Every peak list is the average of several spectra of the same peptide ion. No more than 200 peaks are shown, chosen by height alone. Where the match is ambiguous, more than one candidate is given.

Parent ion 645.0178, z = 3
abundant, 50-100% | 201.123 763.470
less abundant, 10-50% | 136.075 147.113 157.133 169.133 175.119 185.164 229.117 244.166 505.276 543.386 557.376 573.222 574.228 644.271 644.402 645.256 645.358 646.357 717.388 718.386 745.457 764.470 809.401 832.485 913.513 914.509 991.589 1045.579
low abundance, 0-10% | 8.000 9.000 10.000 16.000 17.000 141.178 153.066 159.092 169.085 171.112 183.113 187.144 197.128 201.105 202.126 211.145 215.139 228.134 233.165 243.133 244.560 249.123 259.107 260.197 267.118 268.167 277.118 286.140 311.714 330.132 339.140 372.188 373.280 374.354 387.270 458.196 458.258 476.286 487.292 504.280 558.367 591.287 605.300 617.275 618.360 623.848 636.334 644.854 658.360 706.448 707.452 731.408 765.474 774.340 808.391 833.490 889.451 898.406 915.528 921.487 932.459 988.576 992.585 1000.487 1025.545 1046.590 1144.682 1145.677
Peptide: EFIEAAQVGGVSTSGIVIR
Assignment confidence: 0.99
Modifications: none | Elemental formula: C85H141N23O28 | Protein's organism: Escherichia coli
Fragment ions:
  175.119 y(1)
  249.123 a(2)
  259.107 b(2)-H2O
  277.118 b(2)
  372.188 b(3)-H2O
  387.270 y(3)
  557.376 y(5)
  745.457 y(7)
  832.485 y(8)
  833.490 y(8) M+1
  988.576 y(10)

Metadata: The sample originates from Escherichia coli. Fragmentation = HCD.